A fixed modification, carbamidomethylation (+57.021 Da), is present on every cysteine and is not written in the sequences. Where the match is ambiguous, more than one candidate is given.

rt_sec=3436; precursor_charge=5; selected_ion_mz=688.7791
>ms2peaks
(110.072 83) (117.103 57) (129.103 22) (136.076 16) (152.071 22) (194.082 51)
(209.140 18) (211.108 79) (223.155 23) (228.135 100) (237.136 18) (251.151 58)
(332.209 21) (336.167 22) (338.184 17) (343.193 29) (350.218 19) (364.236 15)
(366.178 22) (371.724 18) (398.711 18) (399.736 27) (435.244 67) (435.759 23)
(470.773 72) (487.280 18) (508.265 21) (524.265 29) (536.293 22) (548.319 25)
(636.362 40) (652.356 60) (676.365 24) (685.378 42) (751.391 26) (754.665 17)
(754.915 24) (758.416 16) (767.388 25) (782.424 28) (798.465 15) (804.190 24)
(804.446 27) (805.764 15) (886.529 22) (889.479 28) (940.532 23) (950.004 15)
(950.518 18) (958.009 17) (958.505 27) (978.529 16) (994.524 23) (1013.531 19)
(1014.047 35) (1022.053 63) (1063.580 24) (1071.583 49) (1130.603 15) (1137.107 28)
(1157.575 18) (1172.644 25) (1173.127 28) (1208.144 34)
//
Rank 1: VQPTHVIHLAAM[Oxidation]VGGLFRNIKYNLDFWRK
P(correct): 85%
Close rivals: VQPTHVIHLAAMVGGLFRNIKYNLDFW[Oxidation]RK, probability 5%
Modifications: oxidation on M12; Mass error: +2.7 ppm; Matched intensity: 38%; Backbone bonds with an ion: 7 of 28; Taxon: Homo sapiens; Observed mass: 3438.859 Da; Residues the ladder does not order: V1-Q2, P3-L9, G14-L24, F26-K29
Ions assigned under the best match: {"b2": 228.135, "Imm-H": 110.072, "b2-NH3": 211.108, "y27³⁺": 1071.583, "parent-NH3⁵⁺": 685.378, "y4": 636.362, "y16²⁺": 1014.047, "y20²⁺": 1208.144, "y18²⁺": 1137.107, "y5": 751.391, "int. PTHVI": 548.319, "y17²⁺": 1063.580, "y16³⁺": 676.365, "int. PTH": 336.167, "y1-H2O": 129.103, "int. HVI": 350.218, "int. HVIH": 487.280, "int. THV": 338.184, "Imm-Y": 136.076, "int. IHL": 364.236, "y20³⁺": 805.764}

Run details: The analysed material came from Homo sapiens. Protein cleavage by trypsin. Acquired with HCD fragmentation.